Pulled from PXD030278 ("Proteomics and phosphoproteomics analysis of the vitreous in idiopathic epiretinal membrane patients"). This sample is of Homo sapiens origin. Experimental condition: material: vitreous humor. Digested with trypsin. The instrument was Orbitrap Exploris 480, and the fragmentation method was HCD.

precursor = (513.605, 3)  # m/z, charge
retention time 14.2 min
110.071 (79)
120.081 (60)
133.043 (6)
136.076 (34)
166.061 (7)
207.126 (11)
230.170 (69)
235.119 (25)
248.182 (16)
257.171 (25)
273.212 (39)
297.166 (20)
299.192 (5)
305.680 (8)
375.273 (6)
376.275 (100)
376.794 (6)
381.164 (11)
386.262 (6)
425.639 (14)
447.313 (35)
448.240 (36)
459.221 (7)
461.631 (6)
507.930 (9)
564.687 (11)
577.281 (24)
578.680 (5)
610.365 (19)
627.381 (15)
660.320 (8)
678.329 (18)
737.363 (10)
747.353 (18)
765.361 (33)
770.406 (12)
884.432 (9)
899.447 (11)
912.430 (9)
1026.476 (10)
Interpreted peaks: Imm-H = 110.07 | Imm-F = 120.08 | intact tag = 230.17 | y2^2 = 257.17 | y3-NH3^2 = 305.68 | y1 = 376.28 | b1 = 448.24 | prec-NH3^3 = 507.93 | b2 = 577.28 | y3 = 627.38 | b3-H2O = 660.32 | b3 = 678.33 | a4 = 737.36 | b4-H2O = 747.35 | b4 = 765.36 | a5 = 884.43 | b5 = 912.43 | b6 = 1026.48
Ranked matches:
* [TMT6plex]-W[Dioxidation]ETSFNHK[TMT6plex], probability 90%
Modifications: a TMT 6/10/11-plex tag on the N-terminus, dioxidation on W1 and a TMT 6/10/11-plex tag on K8; Formula: C64[13C]8H105N15[15N]2O20; Cleavages seen: 7 of 7; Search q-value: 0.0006